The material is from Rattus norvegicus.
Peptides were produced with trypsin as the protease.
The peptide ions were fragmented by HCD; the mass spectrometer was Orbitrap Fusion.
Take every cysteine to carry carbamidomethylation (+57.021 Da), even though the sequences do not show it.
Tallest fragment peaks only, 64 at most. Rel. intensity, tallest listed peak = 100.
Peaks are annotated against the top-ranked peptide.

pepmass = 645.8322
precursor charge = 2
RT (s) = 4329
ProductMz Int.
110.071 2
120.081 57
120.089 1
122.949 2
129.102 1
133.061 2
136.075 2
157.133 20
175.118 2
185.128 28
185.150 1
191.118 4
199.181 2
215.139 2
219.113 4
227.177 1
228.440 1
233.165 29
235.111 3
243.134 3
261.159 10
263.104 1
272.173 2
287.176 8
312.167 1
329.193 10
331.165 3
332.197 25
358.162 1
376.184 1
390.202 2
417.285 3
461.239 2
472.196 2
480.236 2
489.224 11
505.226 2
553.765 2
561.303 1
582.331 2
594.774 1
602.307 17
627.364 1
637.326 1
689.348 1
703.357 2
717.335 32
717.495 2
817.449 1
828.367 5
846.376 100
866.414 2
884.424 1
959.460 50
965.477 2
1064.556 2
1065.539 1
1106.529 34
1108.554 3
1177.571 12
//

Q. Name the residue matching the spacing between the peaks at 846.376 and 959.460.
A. Gap of 113.084 observed, consistent with residue mass 113.084 for leucine or isoleucine (L/I).

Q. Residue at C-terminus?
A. Arginine, R.

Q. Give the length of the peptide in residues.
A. Its length is 11 residues.

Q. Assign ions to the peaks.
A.
mz,ion
120.081,F immonium
157.133,a2
175.118,y1
185.128,b2
191.118,internal-AF-CO
215.139,internal-IE-CO
219.113,internal-AF
233.165,internal-FI-CO
243.134,internal-IE
261.159,internal-FI
272.173,y2
312.167,y3-NH3
329.193,y3
332.197,b3
358.162,internal-IED
390.202,internal-FIE
461.239,internal-AFIE
472.196,y4-NH3
480.236,y8^2
489.224,y4
505.226,internal-FIED
553.765,y9^2
602.307,y5
689.348,b6
717.335,y6
828.367,y7-H2O
846.376,y7
959.460,y8
1106.529,y9
1177.571,y10

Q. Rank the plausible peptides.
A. LAFIEDLCGPR
Est. probability: 99%
Not ruled out: none

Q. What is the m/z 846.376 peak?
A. m/z 846.376 = y7; the last 7 residues (EDLCGPR), charge 1+.

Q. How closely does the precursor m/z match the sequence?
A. Expected m/z 645.8292; deviation +4.7 ppm.

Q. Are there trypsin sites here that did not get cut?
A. No missed sites.

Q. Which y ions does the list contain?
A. y1, y2, y3, y4, y5, y6, y7, y8, y9 and y10.